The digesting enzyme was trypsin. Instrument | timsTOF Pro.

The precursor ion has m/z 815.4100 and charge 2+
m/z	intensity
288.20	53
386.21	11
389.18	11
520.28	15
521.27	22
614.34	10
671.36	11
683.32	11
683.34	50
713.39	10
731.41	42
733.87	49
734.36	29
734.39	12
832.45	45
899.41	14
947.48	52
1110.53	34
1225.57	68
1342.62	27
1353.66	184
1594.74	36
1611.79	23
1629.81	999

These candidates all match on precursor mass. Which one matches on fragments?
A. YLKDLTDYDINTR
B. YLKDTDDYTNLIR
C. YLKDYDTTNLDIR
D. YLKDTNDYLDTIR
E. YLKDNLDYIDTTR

Choose C, YLKDYDTTNLDIR. Matched b and y ions stand at 5 for A, 7 for B, 12 for C, 7 for D and 5 for E.

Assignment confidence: very high
Peak annotations: y2 +IR = 288.20, y6 = 731.41, y7 +T = 832.45, y8 +D = 947.48, y9 +Y = 1110.53, y10 +D = 1225.57, y11 +K = 1353.66, y12++ +L = 733.87, b4 = 520.28, b5 +Y = 683.34, b7 +DT = 899.41, b11 = 1342.62, y3-NH3 = 386.21, y6-H2O = 713.39, parent = 1629.81